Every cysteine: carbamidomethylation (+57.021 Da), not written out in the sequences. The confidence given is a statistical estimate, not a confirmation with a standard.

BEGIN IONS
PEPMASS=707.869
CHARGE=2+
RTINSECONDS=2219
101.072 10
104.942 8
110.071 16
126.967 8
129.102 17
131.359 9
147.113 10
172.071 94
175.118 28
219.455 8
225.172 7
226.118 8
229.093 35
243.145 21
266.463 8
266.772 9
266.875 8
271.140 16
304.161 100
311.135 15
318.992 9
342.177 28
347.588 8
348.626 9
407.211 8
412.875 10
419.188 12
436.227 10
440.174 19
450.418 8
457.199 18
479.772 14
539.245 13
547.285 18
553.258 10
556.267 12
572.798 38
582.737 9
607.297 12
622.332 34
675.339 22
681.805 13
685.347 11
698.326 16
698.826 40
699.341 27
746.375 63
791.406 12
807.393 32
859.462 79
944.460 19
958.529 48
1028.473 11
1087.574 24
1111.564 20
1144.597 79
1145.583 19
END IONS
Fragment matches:
175.118: y1
304.161: y2
419.188: y3
547.285: y4
675.339: y5
746.375: y6
859.462: y7
958.529: y8
479.772: y8 2+
1087.574: y9
1144.597: y10
572.798: y10 2+
622.332: y11 2+
172.071: b2
271.140: b3
457.199: b5
556.267: b6
1111.564: b11
311.135: b4-NH3
440.174: b5-NH3
539.245: b6-NH3
243.145: a3
699.341: p-NH3 2+
101.072: imm Q
Ranking:
1. GNVGEVLAQKDER	secure, 99%
Share of listed intensity explained: 65%; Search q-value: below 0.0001; Measured neutral mass: 1413.723 Da

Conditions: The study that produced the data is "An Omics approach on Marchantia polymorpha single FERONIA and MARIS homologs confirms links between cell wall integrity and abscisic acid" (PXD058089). The sample was sourced from Marchantia polymorpha. Sample conditions: run type: fraction series; material: thallus with rhizoids; pooled conditions: Tak-1, Tak-2, Mpfer-1, Mpmri-1; extract: strong cation exchange fractionation; fraction: SCX fraction 8. The proteins were cleaved with trypsin. Run on Q Exactive Plus, fragmented with HCD.